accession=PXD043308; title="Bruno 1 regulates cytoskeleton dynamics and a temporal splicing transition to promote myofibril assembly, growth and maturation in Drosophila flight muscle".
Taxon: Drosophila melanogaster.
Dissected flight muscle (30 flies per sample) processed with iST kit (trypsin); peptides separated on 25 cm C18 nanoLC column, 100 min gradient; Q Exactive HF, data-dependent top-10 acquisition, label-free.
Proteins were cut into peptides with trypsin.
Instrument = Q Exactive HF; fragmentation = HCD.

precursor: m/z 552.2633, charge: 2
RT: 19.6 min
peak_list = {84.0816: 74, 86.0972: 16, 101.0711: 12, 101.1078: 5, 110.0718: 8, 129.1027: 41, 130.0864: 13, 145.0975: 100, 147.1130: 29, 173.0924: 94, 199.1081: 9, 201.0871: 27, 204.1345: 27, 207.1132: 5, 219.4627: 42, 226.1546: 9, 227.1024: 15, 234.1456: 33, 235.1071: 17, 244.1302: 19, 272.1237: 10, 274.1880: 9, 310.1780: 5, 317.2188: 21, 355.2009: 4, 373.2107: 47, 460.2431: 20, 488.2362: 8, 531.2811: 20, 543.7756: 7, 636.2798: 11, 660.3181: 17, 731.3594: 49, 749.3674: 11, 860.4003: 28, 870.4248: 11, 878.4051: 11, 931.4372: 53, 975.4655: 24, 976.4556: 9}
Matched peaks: y1+ +K at 147.1130; y3+ +PE at 373.2107; y4+ +S at 460.2431; y5+ +A at 531.2811; y6+ +E at 660.3181; y7+ +A at 731.3594; y8+ +E at 860.4003; y9+ +A at 931.4372; b2+ +TA at 173.0924; b3+ +A at 244.1302; y1-H2O+ at 129.1027; y1-NH3+ at 130.0864; y3-H2O+ at 355.2009; a2+ at 145.0975; internal-PE-CO at 199.1081; internal-AE at 201.0871; internal-PE at 227.1024; internal-AAE at 272.1237; Imm-K-NH3 at 84.0816; Imm-K at 101.1078
First choice: TAAEAEASPEK, 0.99
Chemical formula: C45H74N12O20 | Monoisotopic mass: 1102.5142 Da | Error: -2.0 ppm | Explained intensity: 69% | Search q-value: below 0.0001 | Protein's organism: Drosophila melanogaster | Precursor neutral mass: 1102.512 Da